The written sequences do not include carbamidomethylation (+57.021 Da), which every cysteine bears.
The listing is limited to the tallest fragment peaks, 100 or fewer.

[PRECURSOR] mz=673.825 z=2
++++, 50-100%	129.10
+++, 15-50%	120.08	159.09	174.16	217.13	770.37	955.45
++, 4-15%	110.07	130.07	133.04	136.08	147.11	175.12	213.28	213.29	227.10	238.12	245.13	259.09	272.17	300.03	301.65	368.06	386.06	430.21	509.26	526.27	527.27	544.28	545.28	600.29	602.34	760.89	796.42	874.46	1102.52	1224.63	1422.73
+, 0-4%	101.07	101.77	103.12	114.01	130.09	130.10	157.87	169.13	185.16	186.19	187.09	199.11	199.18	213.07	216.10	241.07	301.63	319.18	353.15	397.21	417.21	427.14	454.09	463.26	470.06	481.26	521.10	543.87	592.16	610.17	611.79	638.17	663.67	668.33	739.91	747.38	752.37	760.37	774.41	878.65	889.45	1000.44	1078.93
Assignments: 101.07 (imm(Q)), 120.08 (imm(F)), 129.10 (y1-H2O), 130.09 (y1-NH3), 136.08 (imm(Y)), 147.11 (y1), 217.13 (a2), 245.13 (b2), 397.21 (y3), 430.21 (int PFGQ), 526.27 (y4-H2O), 544.28 (y4), 600.29 (y10(2+)), 752.37 (y6-H2O), 770.37 (y6), 955.45 (y8), 1102.52 (y9)
Best candidate: FPFGQPEFSYK 0.99
PTMs: none; Calculated monoisotopic mass: 1345.6343 Da; Share of listed intensity explained: 47%; Bond coverage: 7 of 10; Peptide ends: one end was not made by the enzyme; Stretches of unproven order: G4-Q5, P6-E7, S9-Y10

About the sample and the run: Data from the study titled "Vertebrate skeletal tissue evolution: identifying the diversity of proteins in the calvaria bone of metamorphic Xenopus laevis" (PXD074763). Source species: Xenopus laevis. Sample conditions: material: calvaria bone (frontoparietal); time: stage NF60 (metamorphic tadpole). The sample was digested using trypsin. Data acquired on Q Exactive HF-X. Where isotope peaks gave a fragment's charge, it was converted to its singly charged m/z.